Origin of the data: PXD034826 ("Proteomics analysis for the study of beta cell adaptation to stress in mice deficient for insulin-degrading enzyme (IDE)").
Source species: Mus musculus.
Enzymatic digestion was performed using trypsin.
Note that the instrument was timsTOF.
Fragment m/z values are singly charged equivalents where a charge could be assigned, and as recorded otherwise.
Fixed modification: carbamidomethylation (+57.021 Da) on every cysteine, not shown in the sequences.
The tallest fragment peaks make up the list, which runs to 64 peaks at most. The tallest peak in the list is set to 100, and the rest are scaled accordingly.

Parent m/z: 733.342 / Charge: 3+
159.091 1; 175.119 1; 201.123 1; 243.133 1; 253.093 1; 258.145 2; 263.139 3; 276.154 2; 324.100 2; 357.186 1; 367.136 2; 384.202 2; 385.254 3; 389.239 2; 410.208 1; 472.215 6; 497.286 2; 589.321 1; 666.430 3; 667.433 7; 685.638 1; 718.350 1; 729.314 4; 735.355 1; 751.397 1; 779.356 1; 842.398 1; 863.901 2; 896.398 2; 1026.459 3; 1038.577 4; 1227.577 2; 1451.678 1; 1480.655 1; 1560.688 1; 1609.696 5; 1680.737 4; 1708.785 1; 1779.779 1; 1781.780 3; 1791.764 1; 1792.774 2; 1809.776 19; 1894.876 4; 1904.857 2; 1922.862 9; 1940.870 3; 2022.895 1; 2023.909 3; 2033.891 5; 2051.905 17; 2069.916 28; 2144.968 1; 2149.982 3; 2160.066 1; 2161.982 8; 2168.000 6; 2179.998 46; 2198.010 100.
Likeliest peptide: RAEDQELESLSAIEAELEK plus a calcium ion in place of two protons (+37.947 Da), site not determined - probable, 90%
Source protein: Chromogranin-A (Chga, P26339)
Location: 434-452
Peak assignments:
y2+ 276.15
y3+ 389.24
y5+ 589.32
y13++ 735.36
y15++ 863.90
b3+ 357.19
b4+ 472.22
b6+ 729.31
b7+ 842.40
b13+ 1480.66
b14+ 1609.70
b15+ 1680.74
b16+ 1809.78
b17+ 1922.86
b18+ 2051.91
b18++ 1026.46
y2-H2O+ 258.15
y13-H2O+ 1451.68
y15-H2O+ 1708.79
y18-H2O+ 2023.91
b16-H2O+ 1791.76
b17-H2O+ 1904.86
b18-H2O+ 2033.89
a16+ 1781.78
a17+ 1894.88
precursor+ 2198.01
b16-H2O+ 13C 1792.77